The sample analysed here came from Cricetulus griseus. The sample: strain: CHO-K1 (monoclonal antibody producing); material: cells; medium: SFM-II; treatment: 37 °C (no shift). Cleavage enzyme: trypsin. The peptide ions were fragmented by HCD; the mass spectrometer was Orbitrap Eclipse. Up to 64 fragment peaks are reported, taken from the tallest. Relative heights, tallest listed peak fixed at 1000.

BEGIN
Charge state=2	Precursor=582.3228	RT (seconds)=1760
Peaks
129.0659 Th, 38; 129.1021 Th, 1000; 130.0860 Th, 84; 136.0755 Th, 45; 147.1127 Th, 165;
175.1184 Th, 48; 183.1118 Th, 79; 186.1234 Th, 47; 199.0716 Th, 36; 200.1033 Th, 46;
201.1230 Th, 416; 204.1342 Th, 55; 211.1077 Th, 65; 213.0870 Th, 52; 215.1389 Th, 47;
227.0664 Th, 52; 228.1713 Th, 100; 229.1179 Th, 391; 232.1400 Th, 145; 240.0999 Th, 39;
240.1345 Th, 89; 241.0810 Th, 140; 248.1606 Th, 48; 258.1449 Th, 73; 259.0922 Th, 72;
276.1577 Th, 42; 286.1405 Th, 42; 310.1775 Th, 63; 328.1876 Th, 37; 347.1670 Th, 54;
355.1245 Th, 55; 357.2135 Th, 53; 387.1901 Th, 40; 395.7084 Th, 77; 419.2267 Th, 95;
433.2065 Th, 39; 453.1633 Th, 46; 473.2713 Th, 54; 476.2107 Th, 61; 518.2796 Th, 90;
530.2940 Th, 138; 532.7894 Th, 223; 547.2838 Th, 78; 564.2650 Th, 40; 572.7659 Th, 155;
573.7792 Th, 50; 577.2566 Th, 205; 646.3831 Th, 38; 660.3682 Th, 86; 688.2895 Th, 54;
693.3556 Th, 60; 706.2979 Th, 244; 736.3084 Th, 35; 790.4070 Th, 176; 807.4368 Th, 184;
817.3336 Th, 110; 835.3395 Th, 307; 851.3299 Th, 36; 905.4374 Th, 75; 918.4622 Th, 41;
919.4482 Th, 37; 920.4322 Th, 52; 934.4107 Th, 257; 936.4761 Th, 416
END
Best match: VKEFLQSQGK (prob. 0.99)
Formula: C52H86N14O16
Monoisotopic mass: 1162.6346 Da
Precursor error: -3.1 ppm
Intensity explained: 40%
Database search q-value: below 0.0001
Precursor neutral mass: 1162.631 Da
Order taken from the database: S7-Q8
Identified fragments: 129.1021 [y1-18]; 130.0860 [y1-17]; 147.1127 [y1]; 186.1234 [y2-18]; 204.1342 [y2]; 228.1713 [b2]; 357.2135 [b3]; 395.7084 [y7-17(2+)]; 419.2267 [y4]; 532.7894 [y9(2+)]; 547.2838 [y5]; 660.3682 [y6]; 790.4070 [y7-17]; 807.4368 [y7]; 918.4622 [y8-18]; 919.4482 [y8-17]; 936.4761 [y8]
Further peaks fit a co-eluting peptide: QEDPYGPQTK (2+), giving 248.1606 [y2]; 473.2713 [y4]; 530.2940 [y5]; 693.3556 [y6]; 905.4374 [y8]